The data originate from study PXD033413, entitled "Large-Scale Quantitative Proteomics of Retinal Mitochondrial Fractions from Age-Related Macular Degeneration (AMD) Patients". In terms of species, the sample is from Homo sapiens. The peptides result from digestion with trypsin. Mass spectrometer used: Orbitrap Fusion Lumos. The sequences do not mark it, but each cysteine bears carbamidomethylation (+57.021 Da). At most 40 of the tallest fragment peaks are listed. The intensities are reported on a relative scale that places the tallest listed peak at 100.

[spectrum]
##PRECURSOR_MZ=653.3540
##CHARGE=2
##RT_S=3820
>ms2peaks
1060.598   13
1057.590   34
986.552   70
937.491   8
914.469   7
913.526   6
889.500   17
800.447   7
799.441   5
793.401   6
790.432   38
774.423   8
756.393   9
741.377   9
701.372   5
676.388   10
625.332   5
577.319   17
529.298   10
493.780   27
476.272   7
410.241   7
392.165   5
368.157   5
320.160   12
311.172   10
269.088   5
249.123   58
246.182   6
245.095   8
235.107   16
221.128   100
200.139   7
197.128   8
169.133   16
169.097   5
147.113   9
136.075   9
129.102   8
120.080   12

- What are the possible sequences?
  TFAPVNVTTEVK [99%]

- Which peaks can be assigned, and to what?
  * 147.11 = y1
* 246.18 = y2
* 476.27 = y4
* 577.32 = y5
* 676.39 = y6
* 790.43 = y7
* 889.50 = y8
* 986.55 = y9
* 493.78 = y9++
* 1057.59 = y10
* 529.30 = y10++
* 249.12 = b2
* 320.16 = b3
* 129.10 = y1-H2O
* 914.47 = b9-NH3
* 221.13 = a2
* 169.10 = internal-AP
* 169.13 = internal-PV-CO
* 197.13 = internal-PV
* 311.17 = internal-PVN
* 410.24 = internal-PVNV
* 120.08 = imm. F